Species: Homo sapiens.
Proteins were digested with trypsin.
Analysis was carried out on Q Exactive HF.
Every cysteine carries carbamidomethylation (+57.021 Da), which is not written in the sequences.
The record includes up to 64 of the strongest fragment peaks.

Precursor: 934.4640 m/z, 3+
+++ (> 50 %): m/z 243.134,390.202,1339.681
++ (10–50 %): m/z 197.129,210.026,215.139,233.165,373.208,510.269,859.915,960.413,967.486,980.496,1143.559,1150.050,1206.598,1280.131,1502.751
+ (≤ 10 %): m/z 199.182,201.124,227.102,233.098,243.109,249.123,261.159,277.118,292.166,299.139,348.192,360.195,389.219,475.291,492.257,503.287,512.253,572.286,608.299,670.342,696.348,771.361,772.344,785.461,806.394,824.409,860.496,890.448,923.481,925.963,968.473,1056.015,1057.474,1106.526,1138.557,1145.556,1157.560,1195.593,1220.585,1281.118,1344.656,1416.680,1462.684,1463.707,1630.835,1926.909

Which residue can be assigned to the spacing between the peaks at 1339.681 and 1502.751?
A gap of 163.070 fits tyrosine (Y), residue mass 163.063.

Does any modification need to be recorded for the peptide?
No.

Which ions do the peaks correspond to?
373.208,y3
510.269,y4
696.348,y5
824.409,y6
923.481,y7
980.496,y8
1143.559,y9
572.286,y9++
1339.681,y11
670.342,y11++
1502.751,y12
1630.835,y13
925.963,y15++
1056.015,y17++
1106.526,y18++
1150.050,y19++
1206.598,y20++
1280.131,y21++
1344.656,y22++
243.134,b2
390.202,b3
503.287,b4
1462.684,b12
492.257,y4-H2O
806.394,y6-H2O
771.361,b13-H2O++
215.139,a2
475.291,a4
197.129,int. PV
201.124,int. IS
227.102,int. PE
233.098,int. TM
233.165,int. FI-CO
249.123,int. EF-CO
261.159,int. FI
277.118,int. EF
292.166,int. YK
348.192,int. FIS
360.195,int. YPV
389.219,int. KYP
512.253,int. GYKY

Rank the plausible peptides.
IEFISTMEGYKYPVYGVQWHPEK
Probability: 99%
Not ruled out: n/a

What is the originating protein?
Gamma-glutamyl hydrolase (GGH, Q92820), residues 225 to 247.

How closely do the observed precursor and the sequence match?
Calculated m/z 934.4596 implies an error of +4.7 ppm.

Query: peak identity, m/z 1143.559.
That peak, m/z 1143.559, is y9: the last 9 residues (YGVQWHPEK), charge 1+.

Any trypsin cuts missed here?
Number missed: 1, directly after K11.